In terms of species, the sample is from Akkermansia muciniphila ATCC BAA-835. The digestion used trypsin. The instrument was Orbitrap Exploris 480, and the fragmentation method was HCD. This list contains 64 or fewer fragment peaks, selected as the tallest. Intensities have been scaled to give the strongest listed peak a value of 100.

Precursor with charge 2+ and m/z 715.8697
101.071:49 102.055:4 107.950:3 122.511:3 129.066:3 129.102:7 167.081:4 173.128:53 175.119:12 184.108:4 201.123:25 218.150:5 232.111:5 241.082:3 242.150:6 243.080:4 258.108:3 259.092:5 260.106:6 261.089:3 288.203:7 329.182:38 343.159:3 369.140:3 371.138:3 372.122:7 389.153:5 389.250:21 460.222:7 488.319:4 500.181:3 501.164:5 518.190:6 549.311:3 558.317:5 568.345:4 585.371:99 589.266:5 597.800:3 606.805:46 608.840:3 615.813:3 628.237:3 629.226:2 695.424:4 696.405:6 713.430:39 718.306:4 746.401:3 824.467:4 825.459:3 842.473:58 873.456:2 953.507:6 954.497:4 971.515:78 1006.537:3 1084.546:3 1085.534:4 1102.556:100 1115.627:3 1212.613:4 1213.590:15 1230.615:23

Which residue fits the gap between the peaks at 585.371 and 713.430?
The separation is 128.059, consistent with glutamine (Q) at residue mass 128.059.

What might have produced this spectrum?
{"SLQMEEQPVTLR": "high"}

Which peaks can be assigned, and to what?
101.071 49 Q immonium
102.055 4 E immonium
107.950 3 ?
122.511 3 ?
129.066 3 ?
129.102 7 ?
167.081 4 ?
173.128 53 a2
175.119 12 y1
184.108 4 ?
201.123 25 b2
218.150 5 ?
232.111 5 int QM-CO
241.082 3 int EE-H2O
242.150 6 int LQ
243.080 4 int ME-H2O
258.108 3 int EQ
259.092 5 int EE
260.106 6 int QM
261.089 3 int ME
288.203 7 y2
329.182 38 b3
343.159 3 ?
369.140 3 ?
371.138 3 ?
372.122 7 ?
389.153 5 ?
389.250 21 y3
460.222 7 b4
488.319 4 y4
500.181 3 ?
501.164 5 ?
518.190 6 int QMEE
549.311 3 ?
558.317 5 ?
568.345 4 y5-NH3
585.371 99 y5
589.266 5 b5
597.800 3 ?
606.805 46 y10-H2O 2+
608.840 3 ?
615.813 3 y10 2+
628.237 3 ?
629.226 2 ?
695.424 4 y6-H2O
696.405 6 y6-NH3
713.430 39 y6
718.306 4 b6
746.401 3 ?
824.467 4 y7-H2O
825.459 3 ?
842.473 58 y7
873.456 2 ?
953.507 6 y8-H2O
954.497 4 y8-NH3
971.515 78 y8
1006.537 3 ?
1084.546 3 y9-H2O
1085.534 4 y9-NH3
1102.556 100 y9
1115.627 3 ?
1212.613 4 y10-H2O
1213.590 15 y10-NH3
1230.615 23 y10